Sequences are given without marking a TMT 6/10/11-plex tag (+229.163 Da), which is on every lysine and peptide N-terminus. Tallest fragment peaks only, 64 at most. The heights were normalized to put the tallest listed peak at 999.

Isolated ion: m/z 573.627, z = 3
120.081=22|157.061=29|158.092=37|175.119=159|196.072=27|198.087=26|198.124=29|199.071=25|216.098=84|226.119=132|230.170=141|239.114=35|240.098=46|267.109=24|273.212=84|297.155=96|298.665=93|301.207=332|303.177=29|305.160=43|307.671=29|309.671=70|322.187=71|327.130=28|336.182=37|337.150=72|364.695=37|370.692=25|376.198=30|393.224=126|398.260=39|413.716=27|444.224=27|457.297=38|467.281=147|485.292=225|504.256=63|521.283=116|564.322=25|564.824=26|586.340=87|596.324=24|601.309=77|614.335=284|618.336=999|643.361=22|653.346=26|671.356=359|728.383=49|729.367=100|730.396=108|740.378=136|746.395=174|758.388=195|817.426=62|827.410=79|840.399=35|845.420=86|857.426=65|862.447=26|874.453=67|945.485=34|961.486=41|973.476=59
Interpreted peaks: 175.12 y1 +R | 322.19 y2 +F | 393.22 y3 +A | 521.28 y4 +Q | 618.34 y5 +P | 309.67 y5²⁺ | 746.40 y6 +Q | 874.45 y7 +Q | 961.49 y8 +S | 301.21 b1 +A | 398.26 b2 +P | 485.29 b3 +S | 614.34 b4 +E | 671.36 b5 +G | 758.39 b6 +S | 845.42 b7 +S | 973.48 b8 +Q | 158.09 y1-NH3 | 305.16 y2-NH3 | 376.20 y3-NH3 | 504.26 y4-NH3 | 601.31 y5-NH3 | 729.37 y6-NH3 | 857.43 y7-NH3 | 467.28 b3-H2O | 596.32 b4-H2O | 653.35 b5-H2O | 740.38 b6-H2O | 827.41 b7-H2O | 273.21 a1 | 457.30 a3 | 586.34 a4 | 643.36 a5 | 730.40 a6 | 817.43 a7 | 945.49 a8 | 198.09 int SQ-H2O | 198.12 int QP-CO | 216.10 int SQ | 226.12 int QP | 297.16 int PQA | 444.22 int PQAF | 120.08 imm. F | 230.17 cleaved tag
Matches: {"APSEGSSQQPQAFR": "99%"}
Modified residues: only the fixed ones | Share of listed intensity explained: 88% | Backbone bonds with an ion: 13 of 13 | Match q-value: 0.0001 | Stretches of unproven order: none

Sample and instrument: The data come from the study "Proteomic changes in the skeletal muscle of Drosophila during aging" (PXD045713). The analysed material came from Drosophila melanogaster. Peptides were produced with trypsin as the protease. Data were collected with HCD fragmentation on Orbitrap Fusion.